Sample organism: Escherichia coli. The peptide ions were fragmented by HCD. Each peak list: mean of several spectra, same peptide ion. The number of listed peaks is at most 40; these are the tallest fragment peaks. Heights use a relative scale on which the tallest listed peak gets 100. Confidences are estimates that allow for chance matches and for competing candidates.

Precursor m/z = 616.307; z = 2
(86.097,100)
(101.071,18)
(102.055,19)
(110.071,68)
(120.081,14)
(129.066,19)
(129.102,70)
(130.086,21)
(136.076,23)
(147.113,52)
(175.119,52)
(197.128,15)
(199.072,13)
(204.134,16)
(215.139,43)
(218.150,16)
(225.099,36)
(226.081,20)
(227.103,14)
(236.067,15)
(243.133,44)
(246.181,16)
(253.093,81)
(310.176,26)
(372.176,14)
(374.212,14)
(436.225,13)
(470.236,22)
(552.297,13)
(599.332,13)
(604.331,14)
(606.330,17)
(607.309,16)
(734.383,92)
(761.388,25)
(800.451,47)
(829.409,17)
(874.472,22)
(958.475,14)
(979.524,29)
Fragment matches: imm L/I at 86.097 | y6 at 734.383 | imm H at 110.071 | y1 at 175.119 | imm Y at 136.076 | imm E at 102.055 | prec-H2O++ at 607.309 | y8 at 958.475 | y7++ at 436.225
Sequences that fit:
1) SSVSHPEYIGR, probability 0.90
2) DHPIYYAGPAK, probability 0.05
More than one peptide fits the precursor and some of the fragments.
Chemical formula: C53H82N16O18
Calculated mass: 1230.5993 Da